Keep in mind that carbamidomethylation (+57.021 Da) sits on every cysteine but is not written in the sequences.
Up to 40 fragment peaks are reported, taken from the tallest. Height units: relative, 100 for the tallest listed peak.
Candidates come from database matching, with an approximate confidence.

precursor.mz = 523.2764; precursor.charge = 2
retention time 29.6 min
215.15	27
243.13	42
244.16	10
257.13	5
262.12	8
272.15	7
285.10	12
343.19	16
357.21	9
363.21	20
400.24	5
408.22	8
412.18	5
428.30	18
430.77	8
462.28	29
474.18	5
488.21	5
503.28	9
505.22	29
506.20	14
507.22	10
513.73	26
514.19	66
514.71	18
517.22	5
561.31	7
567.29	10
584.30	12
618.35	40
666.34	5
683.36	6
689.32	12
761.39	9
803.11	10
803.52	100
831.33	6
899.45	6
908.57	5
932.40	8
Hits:
- LENAGVVTDK, very high
Monoisotopic mass: 1044.5451 Da
Error: -6.6 ppm
Measured neutral mass: 1044.538 Da
Stretches of unproven order: none
Ion assignments: 215.15 -> a2; 243.13 -> b2; 262.12 -> y2; 272.15 -> y5-H2O 2+; 357.21 -> b3; 363.21 -> y3; 400.24 -> a4; 428.30 -> b4; 462.28 -> y4; 514.19 -> p-H2O 2+; 561.31 -> y5; 567.29 -> b6-NH3; 584.30 -> b6; 618.35 -> y6; 666.34 -> b7-NH3; 683.36 -> b7; 689.32 -> y7; 803.52 -> y8; 899.45 -> b9; 932.40 -> y9

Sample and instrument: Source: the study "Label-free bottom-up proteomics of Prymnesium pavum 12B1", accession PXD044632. The biological source of the sample is Prymnesium parvum. Conditions of this sample: strain: 12B1; material: lyophilized cell pellet; extract: tryptic peptides (urea/SDS lysate). Cleaved with trypsin. Spectra were recorded on Orbitrap Fusion using CID fragmentation. The fragment scans are low resolution (about ±0.5 m/z).